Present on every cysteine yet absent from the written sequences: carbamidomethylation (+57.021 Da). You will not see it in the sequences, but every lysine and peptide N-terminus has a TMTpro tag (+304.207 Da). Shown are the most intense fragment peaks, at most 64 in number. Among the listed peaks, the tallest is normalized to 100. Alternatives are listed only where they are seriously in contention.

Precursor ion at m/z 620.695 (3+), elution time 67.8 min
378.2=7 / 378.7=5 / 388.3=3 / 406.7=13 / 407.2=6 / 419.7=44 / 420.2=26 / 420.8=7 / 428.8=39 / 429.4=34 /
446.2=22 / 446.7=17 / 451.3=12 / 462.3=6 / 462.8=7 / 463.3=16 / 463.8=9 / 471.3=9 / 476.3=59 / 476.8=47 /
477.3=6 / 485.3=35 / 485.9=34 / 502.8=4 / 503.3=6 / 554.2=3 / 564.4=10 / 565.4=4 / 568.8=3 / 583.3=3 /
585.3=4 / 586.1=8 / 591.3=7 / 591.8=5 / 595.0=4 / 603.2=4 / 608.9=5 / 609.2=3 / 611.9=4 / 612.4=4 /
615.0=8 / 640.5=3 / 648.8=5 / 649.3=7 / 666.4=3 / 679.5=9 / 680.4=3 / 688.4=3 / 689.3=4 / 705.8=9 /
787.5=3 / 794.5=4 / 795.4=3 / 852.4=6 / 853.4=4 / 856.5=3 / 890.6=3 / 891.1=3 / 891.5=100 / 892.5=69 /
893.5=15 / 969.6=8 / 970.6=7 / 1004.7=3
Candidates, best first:
* ALEHTIPDDLK	0.99
Calculated mass: 1859.0650 Da
Protein: Putative ATP-dependent helicase (KY5_0529, A0A291Q215)
Neutral mass: 1859.063 Da
Stretches of unproven order: A1-T5
Identified fragments: 419.7 b5-H2O++ | 428.8 b5++ | 446.2 y5++ | 451.3 y1 | 471.3 b2-H2O | 476.3 b6-H2O++ | 485.3 b6++ | 502.8 y6++ | 564.4 y2 | 565.4 y2 iso1 | 591.3 b8++ | 615.0 precursor-H2O+++ | 679.5 y3 | 680.4 y3 iso1 | 705.8 b10++ | 794.5 y4 | 856.5 b5 | 891.5 y5 | 892.5 y5 iso1 | 969.6 b6 | 1004.7 y6

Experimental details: Derived from Streptomyces formicae. Experimental condition: material: whole-cell biomass; medium: SFM agar; time: 5 days growth. Cleavage enzyme: trypsin. The mass spectrometer used was Orbitrap Eclipse, with CID as the fragmentation method. Fragments were measured at unit resolution, so match them within 0.5 m/z.